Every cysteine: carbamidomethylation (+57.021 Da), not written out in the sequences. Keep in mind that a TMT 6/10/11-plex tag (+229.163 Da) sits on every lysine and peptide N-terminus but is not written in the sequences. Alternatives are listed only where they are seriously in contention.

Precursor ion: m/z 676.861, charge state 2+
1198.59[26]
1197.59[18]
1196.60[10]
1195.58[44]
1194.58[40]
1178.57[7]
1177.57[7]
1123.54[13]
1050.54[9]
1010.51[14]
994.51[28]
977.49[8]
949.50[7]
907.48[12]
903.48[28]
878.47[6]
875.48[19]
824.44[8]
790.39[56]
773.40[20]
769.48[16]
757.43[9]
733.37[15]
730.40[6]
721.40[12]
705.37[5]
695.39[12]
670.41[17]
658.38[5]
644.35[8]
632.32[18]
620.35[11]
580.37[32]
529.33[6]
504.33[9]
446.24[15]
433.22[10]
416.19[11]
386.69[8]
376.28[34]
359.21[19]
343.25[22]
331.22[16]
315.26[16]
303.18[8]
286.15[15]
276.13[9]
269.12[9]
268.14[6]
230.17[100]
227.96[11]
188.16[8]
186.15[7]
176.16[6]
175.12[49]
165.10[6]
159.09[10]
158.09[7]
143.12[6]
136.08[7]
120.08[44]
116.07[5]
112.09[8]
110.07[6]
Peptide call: ESWTGLFQR (99%)
Molecular formula: C59[13C]4H94N15[15N]O17 | Matched intensity: 50% | Bond coverage: 8 of 8 | Protein: Phagocyte signaling-impaired protein (psidin, Q9VDQ7) | Residues: 713-721 | Protein's organism: Drosophila melanogaster
Labelled peaks: Imm-R-NH3 112.09, Imm-F 120.08, y1-NH3 158.09, Imm-W 159.09, y1 175.12, whole tag 230.17, y2-NH3 286.15, y2 303.18, a1 331.22, b1 359.21, y3-NH3 433.22, b2 446.24, y5 620.35, b3 632.32, a4 705.37, y6 721.40, b4 733.37, b5 790.39, a6 875.48, b6 903.48, y7 907.48, y8-NH3 977.49, y8 994.51, b7 1050.54

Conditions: The sample is from Drosophila melanogaster. Sample conditions: material: embryos; time: 18-24 h after egg laying; extract: anti-HA immunoprecipitation; mixed conditions: BRWD3-HA IP and Oregon-R control IP, 3 replicates each. Enzyme used for proteolysis: trypsin. For these measurements the instrument was Orbitrap Fusion and fragmentation was done by HCD.